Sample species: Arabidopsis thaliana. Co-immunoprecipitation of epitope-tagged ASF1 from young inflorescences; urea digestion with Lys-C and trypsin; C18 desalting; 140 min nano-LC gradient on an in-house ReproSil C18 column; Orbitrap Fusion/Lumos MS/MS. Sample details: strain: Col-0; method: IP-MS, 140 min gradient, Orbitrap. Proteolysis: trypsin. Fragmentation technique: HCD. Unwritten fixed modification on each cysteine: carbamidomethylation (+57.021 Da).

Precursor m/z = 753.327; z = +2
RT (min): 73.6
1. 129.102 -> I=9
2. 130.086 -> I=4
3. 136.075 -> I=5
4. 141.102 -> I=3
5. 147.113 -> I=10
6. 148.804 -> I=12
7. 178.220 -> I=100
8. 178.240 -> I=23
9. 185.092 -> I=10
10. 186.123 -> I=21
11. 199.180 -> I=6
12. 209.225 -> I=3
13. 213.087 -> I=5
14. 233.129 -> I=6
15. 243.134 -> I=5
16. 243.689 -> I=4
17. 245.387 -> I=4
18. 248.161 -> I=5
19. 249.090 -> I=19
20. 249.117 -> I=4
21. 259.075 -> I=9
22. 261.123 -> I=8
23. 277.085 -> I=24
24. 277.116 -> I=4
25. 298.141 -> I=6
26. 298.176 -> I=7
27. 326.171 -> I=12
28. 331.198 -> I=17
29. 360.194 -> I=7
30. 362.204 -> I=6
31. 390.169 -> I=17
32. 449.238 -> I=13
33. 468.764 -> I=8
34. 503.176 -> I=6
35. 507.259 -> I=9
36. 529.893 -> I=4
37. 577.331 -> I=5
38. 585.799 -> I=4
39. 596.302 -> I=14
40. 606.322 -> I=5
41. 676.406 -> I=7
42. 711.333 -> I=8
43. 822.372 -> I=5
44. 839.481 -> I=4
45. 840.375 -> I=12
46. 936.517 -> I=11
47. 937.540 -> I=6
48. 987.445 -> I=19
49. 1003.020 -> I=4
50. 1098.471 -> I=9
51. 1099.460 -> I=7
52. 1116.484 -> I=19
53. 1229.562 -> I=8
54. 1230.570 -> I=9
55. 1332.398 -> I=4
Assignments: 147.113 is y1 +K, 248.161 is y2 +T, 362.204 is y3 +N, 449.238 is y4 +S, 596.302 is y5 +F, 711.333 is y6 +D, 840.375 is y7 +E, 987.445 is y8 +F, 1116.484 is y9 +E, 1229.562 is y10 +I, 277.085 is b2 +M(ox)E, 390.169 is b3 +I, 129.102 is y1-H2O, 130.086 is y1-NH3, 822.372 is y7-H2O, 1098.471 is y9-H2O, 1099.460 is y9-NH3, 213.087 is b2-CH4SO, 259.075 is b2-H2O, 326.171 is b3-CH4SO, 249.090 is a2, 1230.570 is y10 isotope
Best match: M(ox)EIEFEDFSNTK
P(correct): 0.99
Formula: C65H96N14O25S
Calculated monoisotopic mass: 1504.6392 Da
Backbone bonds with an ion: 10 of 11
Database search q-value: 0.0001
Measured neutral mass: 1504.639 Da
Residues whose order the peaks leave open: M1-E2